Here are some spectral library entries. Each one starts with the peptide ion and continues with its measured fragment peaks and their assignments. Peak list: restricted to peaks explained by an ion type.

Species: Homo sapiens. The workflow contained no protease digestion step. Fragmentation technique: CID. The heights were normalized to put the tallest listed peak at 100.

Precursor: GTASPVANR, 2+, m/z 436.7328
{159.076, 7.4}[b2] {175.118, 1.3}[y1] {212.102, 10.5}[b3-H2O] {278.663, 19.6}[y5²⁺] {289.148, 1.5}[a4]
{299.134, 21.4}[b4-H2O] {317.145, 50.0}[b4] {322.179, 6.9}[y6²⁺] {348.692, 16.8}[y7-H2O²⁺] {357.698, 15.1}[y7²⁺]
{360.199, 6.8}[y3] {414.198, 1.5}[b5] {459.267, 5.1}[y4] {513.266, 2.2}[b6] {556.319, 100.0}[y5]
{643.351, 25.6}[y6] {696.383, 1.3}[y7-H2O] {714.389, 19.6}[y7]
Assignment confidence: 99%

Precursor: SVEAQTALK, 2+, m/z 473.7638
{147.113, 1.8}[y1] {159.113, 24.0}[a2] {187.107, 21.6}[b2] {260.196, 4.8}[y2] {316.149, 6.7}[b3]
{371.706, 4.1}[y7-H2O²⁺] {380.712, 3.7}[y7²⁺] {387.186, 4.2}[b4] {432.281, 9.3}[y4] {560.339, 6.8}[y5]
{631.376, 24.3}[y6] {687.330, 4.3}[b7] {742.408, 3.9}[y7-H2O] {760.419, 100.0}[y7] {782.403, 3.7}[b8-H2O]
{800.417, 3.8}[b8]
Assignment confidence: 99%